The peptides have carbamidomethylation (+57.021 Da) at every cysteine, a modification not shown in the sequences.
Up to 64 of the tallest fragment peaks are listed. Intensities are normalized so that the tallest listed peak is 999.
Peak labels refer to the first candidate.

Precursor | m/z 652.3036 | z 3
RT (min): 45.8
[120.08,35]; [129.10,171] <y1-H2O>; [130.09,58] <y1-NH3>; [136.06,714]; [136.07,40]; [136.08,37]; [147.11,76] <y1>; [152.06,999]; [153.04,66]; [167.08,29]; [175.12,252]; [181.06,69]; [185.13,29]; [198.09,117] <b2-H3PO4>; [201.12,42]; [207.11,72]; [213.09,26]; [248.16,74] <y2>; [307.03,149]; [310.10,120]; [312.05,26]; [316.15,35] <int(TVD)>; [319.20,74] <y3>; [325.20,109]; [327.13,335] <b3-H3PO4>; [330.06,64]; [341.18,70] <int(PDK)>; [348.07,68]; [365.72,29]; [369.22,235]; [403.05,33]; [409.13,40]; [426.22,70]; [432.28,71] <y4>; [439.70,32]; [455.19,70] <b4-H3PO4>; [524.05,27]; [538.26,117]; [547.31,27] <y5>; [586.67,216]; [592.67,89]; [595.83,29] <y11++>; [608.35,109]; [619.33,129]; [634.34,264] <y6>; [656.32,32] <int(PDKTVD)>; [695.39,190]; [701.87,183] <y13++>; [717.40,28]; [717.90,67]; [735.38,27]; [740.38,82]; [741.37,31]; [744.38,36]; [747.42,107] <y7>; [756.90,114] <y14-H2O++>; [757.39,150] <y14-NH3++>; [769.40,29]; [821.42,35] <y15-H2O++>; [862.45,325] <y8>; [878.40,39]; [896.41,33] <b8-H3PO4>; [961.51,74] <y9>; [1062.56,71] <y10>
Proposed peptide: S(+79.97)QEQPDKTVDISDLATK
Certainty: 99%
Lower-ranked matches: nothing close
Formula: C78H132N21O35P; Calculated monoisotopic mass: 1953.8932 Da; Mass error: -2.2 ppm; Bonds covered: 12 of 16; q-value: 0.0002; Protein's organism: Homo sapiens; Order not fixed by the main ion series: S1-Q4, P5-D6

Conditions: The specimen is from Homo sapiens. Experimental condition: material: cancer cell line. Proteins were cut into peptides with trypsin. Data were collected with HCD fragmentation on Q Exactive Plus.